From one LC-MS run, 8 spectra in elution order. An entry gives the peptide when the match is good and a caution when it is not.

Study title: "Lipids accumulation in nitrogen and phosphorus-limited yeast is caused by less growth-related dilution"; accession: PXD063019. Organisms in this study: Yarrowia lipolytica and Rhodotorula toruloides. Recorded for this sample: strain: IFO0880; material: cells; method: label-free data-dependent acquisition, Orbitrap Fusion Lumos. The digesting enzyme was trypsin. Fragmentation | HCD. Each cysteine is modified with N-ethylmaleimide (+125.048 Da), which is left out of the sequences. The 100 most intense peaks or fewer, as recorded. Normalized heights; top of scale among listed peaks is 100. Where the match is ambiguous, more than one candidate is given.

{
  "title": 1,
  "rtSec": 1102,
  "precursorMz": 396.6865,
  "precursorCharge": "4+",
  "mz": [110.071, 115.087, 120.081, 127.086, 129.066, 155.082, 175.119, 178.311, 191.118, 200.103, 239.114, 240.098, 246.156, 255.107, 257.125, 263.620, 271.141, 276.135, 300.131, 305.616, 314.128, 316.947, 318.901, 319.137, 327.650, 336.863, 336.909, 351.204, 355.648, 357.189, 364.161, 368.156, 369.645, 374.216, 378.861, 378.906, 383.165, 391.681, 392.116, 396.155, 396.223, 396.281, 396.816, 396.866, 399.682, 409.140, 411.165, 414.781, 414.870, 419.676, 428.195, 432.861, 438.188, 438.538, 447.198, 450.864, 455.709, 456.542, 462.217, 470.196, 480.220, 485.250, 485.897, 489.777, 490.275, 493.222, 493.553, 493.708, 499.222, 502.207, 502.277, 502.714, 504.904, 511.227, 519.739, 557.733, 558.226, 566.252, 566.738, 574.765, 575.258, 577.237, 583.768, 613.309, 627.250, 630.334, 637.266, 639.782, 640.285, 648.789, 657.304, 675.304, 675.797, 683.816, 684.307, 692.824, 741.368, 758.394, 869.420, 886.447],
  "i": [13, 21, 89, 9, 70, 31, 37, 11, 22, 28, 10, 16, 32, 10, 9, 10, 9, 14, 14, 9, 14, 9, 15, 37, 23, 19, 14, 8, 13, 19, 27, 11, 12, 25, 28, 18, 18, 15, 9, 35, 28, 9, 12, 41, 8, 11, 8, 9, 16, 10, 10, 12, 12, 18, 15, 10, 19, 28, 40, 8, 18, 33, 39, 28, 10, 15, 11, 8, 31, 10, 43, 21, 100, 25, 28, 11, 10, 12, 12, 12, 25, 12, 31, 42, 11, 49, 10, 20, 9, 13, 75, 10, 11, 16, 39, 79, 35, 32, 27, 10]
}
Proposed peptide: unassigned

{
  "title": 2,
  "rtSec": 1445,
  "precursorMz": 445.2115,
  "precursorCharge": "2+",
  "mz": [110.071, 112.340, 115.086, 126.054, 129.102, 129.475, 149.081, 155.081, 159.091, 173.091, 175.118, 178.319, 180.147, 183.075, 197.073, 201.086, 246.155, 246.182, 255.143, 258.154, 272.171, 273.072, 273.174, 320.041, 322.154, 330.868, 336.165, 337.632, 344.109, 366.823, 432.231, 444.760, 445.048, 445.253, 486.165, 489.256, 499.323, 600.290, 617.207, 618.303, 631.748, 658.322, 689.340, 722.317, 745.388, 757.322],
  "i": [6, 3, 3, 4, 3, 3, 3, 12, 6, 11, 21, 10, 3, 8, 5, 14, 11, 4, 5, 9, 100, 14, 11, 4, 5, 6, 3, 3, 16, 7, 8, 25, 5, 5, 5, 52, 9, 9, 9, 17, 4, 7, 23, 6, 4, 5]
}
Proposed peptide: EAAEGWAR [0.98]
Molecular formula: C38H56N12O13 | Precursor mass error: -0.6 ppm
Marked peaks:
m/z 159.091: immonium W
m/z 173.091: a2
m/z 175.118: y1
m/z 183.075: b2-H2O
m/z 201.086: b2
m/z 246.155: y2
m/z 336.165: y6-H2O++
m/z 432.231: y3
m/z 489.256: y4
m/z 600.290: y5-H2O
m/z 618.303: y5
m/z 689.340: y6

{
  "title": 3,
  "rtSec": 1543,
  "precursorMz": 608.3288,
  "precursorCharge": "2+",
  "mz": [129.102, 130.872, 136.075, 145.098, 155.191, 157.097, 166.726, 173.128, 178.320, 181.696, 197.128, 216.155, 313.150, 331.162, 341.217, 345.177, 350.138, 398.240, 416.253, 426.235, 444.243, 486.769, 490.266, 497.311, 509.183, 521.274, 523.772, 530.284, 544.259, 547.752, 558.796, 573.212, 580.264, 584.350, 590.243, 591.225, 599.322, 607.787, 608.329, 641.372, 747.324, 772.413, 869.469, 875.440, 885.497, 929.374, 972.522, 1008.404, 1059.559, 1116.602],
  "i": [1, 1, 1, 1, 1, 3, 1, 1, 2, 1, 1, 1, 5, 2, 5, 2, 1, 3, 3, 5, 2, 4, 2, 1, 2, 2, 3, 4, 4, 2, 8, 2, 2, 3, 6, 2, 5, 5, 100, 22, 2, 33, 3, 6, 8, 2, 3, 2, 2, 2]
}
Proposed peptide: VGSSIMGSRPPK [0.99]
Molecular formula: C51H90N16O16S | Precursor mass error: -0.9 ppm
Marked peaks:
m/z 129.102: a2
m/z 157.097: b2
m/z 313.150: b4-H2O
m/z 331.162: b4
m/z 341.217: y3
m/z 345.177: internal GSSI
m/z 416.253: a5
m/z 426.235: b5-H2O
m/z 444.243: b5
m/z 486.769: y9++
m/z 521.274: y10-H2O++
m/z 530.284: y10++
m/z 558.796: y11++
m/z 584.350: y5
m/z 599.322: parent-H2O++
m/z 608.329: parent++
m/z 641.372: y6
m/z 772.413: y7
m/z 875.440: b9
m/z 885.497: y8
m/z 972.522: y9
m/z 1059.559: y10

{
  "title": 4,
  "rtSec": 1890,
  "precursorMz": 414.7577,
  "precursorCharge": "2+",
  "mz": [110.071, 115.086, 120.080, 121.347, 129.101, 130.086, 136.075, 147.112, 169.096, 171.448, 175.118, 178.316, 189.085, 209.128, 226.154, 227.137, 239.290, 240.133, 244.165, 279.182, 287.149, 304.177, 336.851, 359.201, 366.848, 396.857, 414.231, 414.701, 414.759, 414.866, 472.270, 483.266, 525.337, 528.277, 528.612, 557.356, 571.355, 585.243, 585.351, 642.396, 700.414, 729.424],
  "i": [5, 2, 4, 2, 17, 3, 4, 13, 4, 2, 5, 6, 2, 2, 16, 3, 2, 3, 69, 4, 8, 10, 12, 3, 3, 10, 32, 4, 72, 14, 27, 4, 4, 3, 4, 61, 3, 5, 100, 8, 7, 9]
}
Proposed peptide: FRPAIPK [0.55]
Marked peaks:
m/z 120.080: immonium F
m/z 129.101: y1-H2O
m/z 130.086: y1-NH3
m/z 147.112: y1
m/z 169.096: internal PA
m/z 226.154: y2-H2O
m/z 227.137: y2-NH3
m/z 244.165: y2
m/z 287.149: b2-NH3
m/z 304.177: b2
m/z 414.759: parent++
m/z 472.270: b4
m/z 525.337: y5
m/z 557.356: a5
m/z 585.351: b5

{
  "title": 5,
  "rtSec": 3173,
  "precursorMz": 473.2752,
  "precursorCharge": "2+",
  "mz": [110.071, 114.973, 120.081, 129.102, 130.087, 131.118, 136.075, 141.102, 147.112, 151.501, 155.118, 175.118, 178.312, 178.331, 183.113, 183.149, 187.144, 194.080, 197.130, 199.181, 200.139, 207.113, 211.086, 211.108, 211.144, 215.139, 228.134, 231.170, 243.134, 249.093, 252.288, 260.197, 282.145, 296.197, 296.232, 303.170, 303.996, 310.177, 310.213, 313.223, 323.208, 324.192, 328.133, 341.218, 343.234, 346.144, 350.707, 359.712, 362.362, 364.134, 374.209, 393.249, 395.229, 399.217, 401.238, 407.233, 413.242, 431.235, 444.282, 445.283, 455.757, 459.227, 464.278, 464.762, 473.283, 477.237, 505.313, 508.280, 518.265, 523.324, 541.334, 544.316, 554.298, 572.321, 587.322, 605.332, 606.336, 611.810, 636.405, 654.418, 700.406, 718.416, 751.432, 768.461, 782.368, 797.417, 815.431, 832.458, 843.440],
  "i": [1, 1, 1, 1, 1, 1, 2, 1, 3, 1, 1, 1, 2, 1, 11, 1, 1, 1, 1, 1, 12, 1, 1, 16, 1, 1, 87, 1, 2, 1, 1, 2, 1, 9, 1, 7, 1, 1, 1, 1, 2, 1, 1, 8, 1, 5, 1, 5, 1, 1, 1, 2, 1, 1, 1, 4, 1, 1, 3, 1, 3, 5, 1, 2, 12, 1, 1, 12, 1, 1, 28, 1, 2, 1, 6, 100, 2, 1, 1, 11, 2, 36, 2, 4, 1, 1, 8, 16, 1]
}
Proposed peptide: LNLPTM[Oxidation]LK [0.99]
Molecular formula: C42H76N10O12S | Precursor mass error: -0.7 ppm
Marked peaks:
m/z 129.102: y1-H2O
m/z 130.087: y1-NH3
m/z 147.112: y1
m/z 183.149: internal LP-CO
m/z 200.139: a2
m/z 211.108: b2-NH3
m/z 211.144: internal LP
m/z 228.134: b2
m/z 249.093: internal TM[Oxidation]
m/z 260.197: y2
m/z 303.170: y5++
m/z 313.223: a3
m/z 323.208: b3-H2O
m/z 324.192: b3-NH3
m/z 328.133: internal PTM[Oxidation]-H2O
m/z 341.218: b3
m/z 343.234: y3-CH4SO
m/z 346.144: internal PTM[Oxidation]
m/z 350.707: y6-H2O++
m/z 359.712: y6++
m/z 407.233: y3
m/z 444.282: y4-CH4SO
m/z 445.283: y4-CH4SO M+1
m/z 459.227: internal LPTM[Oxidation]
m/z 464.762: parent-NH3++
m/z 508.280: y4
m/z 541.334: y5-CH4SO
m/z 587.322: y5-H2O
m/z 605.332: y5
m/z 606.336: y5 M+1
m/z 654.418: y6-CH4SO
m/z 700.406: y6-H2O
m/z 718.416: y6
m/z 768.461: y7-CH4SO
m/z 815.431: y7-NH3
m/z 832.458: y7

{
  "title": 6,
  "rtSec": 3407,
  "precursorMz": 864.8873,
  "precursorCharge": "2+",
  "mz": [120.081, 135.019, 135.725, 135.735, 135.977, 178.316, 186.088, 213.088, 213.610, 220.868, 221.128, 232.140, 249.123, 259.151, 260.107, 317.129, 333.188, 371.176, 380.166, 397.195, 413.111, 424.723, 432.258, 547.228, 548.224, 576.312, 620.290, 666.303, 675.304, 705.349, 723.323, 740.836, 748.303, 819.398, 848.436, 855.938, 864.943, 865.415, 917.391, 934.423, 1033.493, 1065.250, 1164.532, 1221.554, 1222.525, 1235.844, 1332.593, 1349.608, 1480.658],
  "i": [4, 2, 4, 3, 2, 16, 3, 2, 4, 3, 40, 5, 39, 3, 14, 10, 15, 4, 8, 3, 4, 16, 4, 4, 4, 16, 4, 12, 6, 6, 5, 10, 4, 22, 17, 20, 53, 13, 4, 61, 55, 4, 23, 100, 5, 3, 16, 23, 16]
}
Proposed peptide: TFMQGMVDNEGSVTGR [0.99]
Molecular formula: C70H113N21O26S2 | Precursor mass error: -0.4 ppm
Marked peaks:
m/z 120.081: immonium F
m/z 186.088: internal QG
m/z 221.128: a2
m/z 232.140: y2
m/z 249.123: b2
m/z 260.107: internal MQ
m/z 317.129: internal MQG
m/z 333.188: y3
m/z 380.166: b3
m/z 432.258: y4
m/z 547.228: b5-H2O
m/z 548.224: b5-NH3
m/z 576.312: y6
m/z 666.303: y13-H2O++
m/z 675.304: y13++
m/z 705.349: y7
m/z 740.836: y14++
m/z 819.398: y8
m/z 917.391: y9-NH3
m/z 934.423: y9
m/z 1033.493: y10
m/z 1164.532: y11
m/z 1221.554: y12
m/z 1332.593: y13-NH3
m/z 1349.608: y13
m/z 1480.658: y14

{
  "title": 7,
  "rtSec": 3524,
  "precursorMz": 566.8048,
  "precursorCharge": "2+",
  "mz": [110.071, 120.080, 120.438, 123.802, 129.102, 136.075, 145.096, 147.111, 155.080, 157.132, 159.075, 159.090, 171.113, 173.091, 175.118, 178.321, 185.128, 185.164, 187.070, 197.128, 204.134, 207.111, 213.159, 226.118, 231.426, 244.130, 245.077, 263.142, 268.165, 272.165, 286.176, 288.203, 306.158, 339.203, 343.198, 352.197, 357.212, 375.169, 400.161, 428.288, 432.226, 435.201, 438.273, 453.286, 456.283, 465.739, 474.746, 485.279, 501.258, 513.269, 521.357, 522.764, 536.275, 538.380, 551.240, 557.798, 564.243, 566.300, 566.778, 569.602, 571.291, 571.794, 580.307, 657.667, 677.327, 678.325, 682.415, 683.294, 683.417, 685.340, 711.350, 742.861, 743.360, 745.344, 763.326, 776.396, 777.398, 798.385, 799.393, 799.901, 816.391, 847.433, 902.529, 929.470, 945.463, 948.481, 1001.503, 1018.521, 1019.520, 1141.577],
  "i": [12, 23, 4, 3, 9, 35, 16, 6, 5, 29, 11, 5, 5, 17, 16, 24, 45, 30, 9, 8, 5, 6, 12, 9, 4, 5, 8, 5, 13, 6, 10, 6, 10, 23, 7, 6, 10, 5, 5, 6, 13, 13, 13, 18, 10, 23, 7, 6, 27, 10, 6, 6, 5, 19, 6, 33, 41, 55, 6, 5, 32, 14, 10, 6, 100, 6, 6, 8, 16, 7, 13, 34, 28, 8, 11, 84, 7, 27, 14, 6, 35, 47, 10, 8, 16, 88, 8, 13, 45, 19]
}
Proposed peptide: IATAVLEEMR [0.99]
Molecular formula: C48H85N13O16S | Precursor mass error: -0.7 ppm
Marked peaks:
m/z 145.096: internal AT-CO
m/z 155.080: internal AT-H2O
m/z 157.132: a2
m/z 171.113: internal AV
m/z 173.091: internal AT
m/z 175.118: y1
m/z 185.128: b2
m/z 185.164: internal VL-CO
m/z 213.159: internal VL
m/z 226.118: internal ATA-H2O
m/z 244.130: internal ATA
m/z 268.165: b3-H2O
m/z 286.176: b3
m/z 306.158: y2
m/z 339.203: b4-H2O
m/z 343.198: internal ATAV
m/z 357.212: b4
m/z 428.288: a5
m/z 435.201: y3
m/z 438.273: b5-H2O
m/z 456.283: b5
m/z 465.739: y8-H2O++
m/z 474.746: y8++
m/z 501.258: y9-H2O++
m/z 557.798: parent-H2O++
m/z 564.243: y4
m/z 677.327: y5
m/z 678.325: y5 M+1
m/z 776.396: y6
m/z 777.398: y6 M+1
m/z 847.433: y7
m/z 948.481: y8
m/z 1001.503: y9-H2O
m/z 1019.520: y9

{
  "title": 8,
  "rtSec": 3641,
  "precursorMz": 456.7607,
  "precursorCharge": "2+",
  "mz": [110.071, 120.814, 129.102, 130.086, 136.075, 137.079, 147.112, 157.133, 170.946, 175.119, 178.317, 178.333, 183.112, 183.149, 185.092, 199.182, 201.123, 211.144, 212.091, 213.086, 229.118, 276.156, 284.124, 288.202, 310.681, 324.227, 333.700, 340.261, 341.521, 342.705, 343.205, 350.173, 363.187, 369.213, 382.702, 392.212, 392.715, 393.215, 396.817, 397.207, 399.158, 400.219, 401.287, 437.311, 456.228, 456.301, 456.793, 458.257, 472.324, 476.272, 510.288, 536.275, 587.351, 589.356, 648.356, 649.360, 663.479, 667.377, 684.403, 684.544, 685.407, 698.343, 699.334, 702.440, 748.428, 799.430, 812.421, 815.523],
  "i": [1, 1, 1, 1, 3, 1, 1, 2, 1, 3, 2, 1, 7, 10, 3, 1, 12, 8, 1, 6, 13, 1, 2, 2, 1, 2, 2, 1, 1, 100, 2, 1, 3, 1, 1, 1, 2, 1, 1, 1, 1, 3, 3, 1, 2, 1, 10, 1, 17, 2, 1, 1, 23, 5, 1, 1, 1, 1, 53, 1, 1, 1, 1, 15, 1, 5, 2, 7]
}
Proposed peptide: LDPDALLR [0.99]
Molecular formula: C40H69N11O13 | Precursor mass error: -0.9 ppm
Marked peaks:
m/z 175.119: y1
m/z 185.092: internal DP-CO
m/z 201.123: a2
m/z 213.086: internal DP
m/z 229.118: b2
m/z 284.124: internal PDA
m/z 288.202: y2
m/z 333.700: y6-H2O++
m/z 342.705: y6++
m/z 343.205: y6++ M+1
m/z 397.207: internal PDAL
m/z 400.219: y7++
m/z 401.287: y3
m/z 472.324: y4
m/z 510.288: internal PDALL
m/z 587.351: y5
m/z 667.377: y6-NH3
m/z 684.403: y6
m/z 685.407: y6 M+1
m/z 799.430: y7